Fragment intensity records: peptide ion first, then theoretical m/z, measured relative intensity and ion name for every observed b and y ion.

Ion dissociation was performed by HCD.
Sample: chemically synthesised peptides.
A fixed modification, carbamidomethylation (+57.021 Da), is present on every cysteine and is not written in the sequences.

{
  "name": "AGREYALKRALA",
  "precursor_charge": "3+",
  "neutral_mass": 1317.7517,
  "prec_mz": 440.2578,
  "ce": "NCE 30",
  "peak_list": {"129.066": [4, "b(2)"], "203.139": [4, "y(2)"], "279.690": [13, "y(5)^2"], "285.167": [5, "b(3)"], "289.140": [8, "b(5)^2"], "324.659": [10, "b(6)^2"], "336.232": [24, "y(6)^2"], "371.750": [14, "y(7)^2"], "414.210": [22, "b(4)"], "430.277": [29, "y(4)"], "453.282": [19, "y(8)^2"], "517.803": [4, "y(9)^2"], "523.299": [16, "b(9)^2"], "558.372": [100, "y(5)"], "558.817": [11, "b(10)^2"], "577.273": [42, "b(5)"], "615.359": [26, "b(11)^2"], "624.365": [35, "y(11)^2"], "648.310": [92, "b(6)"], "671.456": [49, "y(6)"], "742.493": [12, "y(7)"], "761.394": [14, "b(7)"]}
}

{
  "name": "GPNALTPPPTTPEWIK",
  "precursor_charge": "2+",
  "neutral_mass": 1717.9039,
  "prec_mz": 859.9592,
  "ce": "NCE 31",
  "peak_list": {"147.113": [10, "y(1)"], "155.081": [2, "b(2)"], "260.197": [5, "y(2)"], "269.124": [7, "b(3)"], "340.162": [15, "b(4)"], "453.246": [7, "b(5)"], "534.790": [5, "y(9)^2"], "554.293": [15, "b(6)"], "583.316": [7, "y(10)^2"], "672.372": [18, "y(5)"], "773.419": [4, "y(6)"], "971.520": [9, "y(8)"], "1068.572": [19, "y(9)"], "1165.625": [100, "y(10)"], "1266.673": [24, "y(11)"], "1379.757": [3, "y(12)"]}
}

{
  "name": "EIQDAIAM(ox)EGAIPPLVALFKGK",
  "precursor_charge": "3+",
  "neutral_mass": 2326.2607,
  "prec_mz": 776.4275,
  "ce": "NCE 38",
  "peak_list": {"147.113": [11, "y(1)"], "204.134": [15, "y(2)"], "243.134": [7, "b(2)"], "332.229": [10, "y(3)"], "371.193": [11, "b(3)"], "479.298": [19, "y(4)"], "486.219": [6, "b(4)"], "486.816": [19, "y(9)^2"], "535.342": [55, "y(10)^2"], "557.257": [19, "b(5)"], "592.382": [23, "y(5)"], "663.419": [21, "y(6)"], "670.341": [6, "b(6)"], "741.378": [10, "b(7)"], "762.487": [16, "y(7)"], "875.571": [9, "y(8)"], "888.413": [7, "b(8)"], "972.624": [29, "y(9)"], "1069.677": [100, "y(10)"], "1074.477": [6, "b(10)"], "1182.761": [8, "y(11)"], "1310.819": [5, "y(13)"]}
}

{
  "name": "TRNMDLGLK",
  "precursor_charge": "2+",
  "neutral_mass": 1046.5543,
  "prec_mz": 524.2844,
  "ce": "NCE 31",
  "peak_list": {"147.113": [49, "y(1)"], "258.156": [2, "b(2)"], "260.197": [13, "y(2)"], "309.637": [1, "b(5)^2"], "317.218": [16, "y(3)"], "372.199": [1, "b(3)"], "394.690": [2, "b(7)^2"], "430.302": [65, "y(4)"], "618.266": [100, "b(5)"], "731.350": [13, "b(6)"], "788.372": [81, "b(7)"], "790.413": [10, "y(7)"], "901.456": [51, "b(8)"]}
}

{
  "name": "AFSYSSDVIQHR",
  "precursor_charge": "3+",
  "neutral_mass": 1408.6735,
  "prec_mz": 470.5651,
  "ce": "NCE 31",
  "peak_list": {"175.119": [22, "y(1)"], "219.113": [36, "b(2)"], "277.164": [5, "y(4)^2"], "306.145": [6, "b(3)"], "312.178": [29, "y(2)"], "326.698": [8, "y(5)^2"], "384.212": [7, "y(6)^2"], "427.728": [18, "y(7)^2"], "440.236": [64, "y(3)"], "471.244": [54, "y(8)^2"], "552.775": [26, "y(9)^2"], "553.320": [67, "y(4)"], "596.291": [50, "y(10)^2"], "652.389": [38, "y(5)"], "669.826": [4, "y(11)^2"], "767.416": [34, "y(6)"], "854.448": [45, "y(7)"], "941.480": [100, "y(8)"], "1104.543": [4, "y(9)"]}
}

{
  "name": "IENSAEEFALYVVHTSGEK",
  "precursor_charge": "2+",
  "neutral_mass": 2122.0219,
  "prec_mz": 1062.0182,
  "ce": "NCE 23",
  "peak_list": {"420.209": [18, "y(4)"], "515.246": [27, "b(5)"], "521.257": [36, "y(5)"], "644.289": [18, "b(6)"], "658.315": [73, "y(6)"], "757.384": [73, "y(7)"], "773.331": [27, "b(7)"], "856.452": [82, "y(8)"], "883.933": [18, "y(16)^2"], "920.400": [27, "b(8)"], "940.955": [73, "y(17)^2"], "988.965": [18, "b(18)^2"], "991.437": [36, "b(9)"], "1005.476": [18, "y(18)^2"], "1019.516": [100, "y(9)"], "1104.521": [45, "b(10)"], "1132.600": [73, "y(10)"], "1203.637": [64, "y(11)"], "1267.584": [36, "b(11)"], "1350.705": [45, "y(12)"], "1366.652": [27, "b(12)"], "1479.748": [27, "y(13)"]}
}

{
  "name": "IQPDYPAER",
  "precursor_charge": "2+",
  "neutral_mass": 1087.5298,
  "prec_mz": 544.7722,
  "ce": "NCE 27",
  "peak_list": {"175.119": [2, "y(1)"], "242.150": [39, "b(2)"], "424.201": [41, "y(7)^2"], "472.251": [7, "y(4)"], "635.315": [21, "y(5)"], "750.342": [3, "y(6)"], "847.394": [100, "y(7)"]}
}

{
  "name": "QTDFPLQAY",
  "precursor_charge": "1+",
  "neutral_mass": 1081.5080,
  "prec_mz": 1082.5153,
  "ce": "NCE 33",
  "peak_list": {"182.081": [25, "y(1)"], "230.114": [18, "b(2)"], "253.118": [2, "y(2)"], "345.140": [44, "b(3)"], "381.177": [32, "y(3)"], "492.209": [32, "b(4)"], "494.261": [5, "y(4)"], "589.262": [16, "b(5)"], "591.314": [100, "y(5)"], "702.346": [13, "b(6)"], "738.382": [18, "y(6)"], "830.404": [8, "b(7)"], "901.441": [9, "b(8)"]}
}

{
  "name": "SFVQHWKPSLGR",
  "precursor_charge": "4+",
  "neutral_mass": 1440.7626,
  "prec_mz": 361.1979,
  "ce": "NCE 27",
  "peak_list": {"175.119": [9, "y(1)"], "232.140": [10, "y(2)"], "235.108": [9, "b(2)"], "265.158": [33, "y(5)^2"], "327.519": [15, "y(8)^3"], "329.206": [4, "y(6)^2"], "345.224": [9, "y(3)"], "370.205": [3, "y(9)^3"], "403.228": [27, "y(10)^3"], "422.245": [8, "y(7)^2"], "432.257": [23, "y(4)"], "452.251": [12, "y(11)^3"], "490.775": [57, "y(8)^2"], "529.309": [100, "y(5)"], "554.804": [13, "y(9)^2"], "604.338": [9, "y(10)^2"], "657.404": [23, "y(6)"], "843.484": [23, "y(7)"]}
}

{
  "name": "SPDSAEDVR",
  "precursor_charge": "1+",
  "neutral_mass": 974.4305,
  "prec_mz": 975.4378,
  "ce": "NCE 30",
  "peak_list": {"175.119": [19, "y(1)"], "274.187": [100, "y(2)"], "389.214": [8, "y(3)"], "587.231": [4, "b(6)"], "676.326": [55, "y(6)"], "702.258": [7, "b(7)"], "791.353": [17, "y(7)"], "801.326": [6, "b(8)"]}
}

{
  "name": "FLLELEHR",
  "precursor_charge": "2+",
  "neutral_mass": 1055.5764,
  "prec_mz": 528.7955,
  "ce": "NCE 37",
  "peak_list": {"175.119": [31, "y(1)"], "261.160": [42, "b(2)"], "277.656": [2, "y(4)^2"], "312.178": [47, "y(2)"], "342.177": [2, "y(5)^2"], "374.244": [4, "b(3)"], "398.719": [6, "y(6)^2"], "441.220": [14, "y(3)"], "455.261": [2, "y(7)^2"], "503.286": [1, "b(4)"], "554.305": [47, "y(4)"], "683.347": [61, "y(5)"], "796.431": [100, "y(6)"], "909.515": [11, "y(7)"]}
}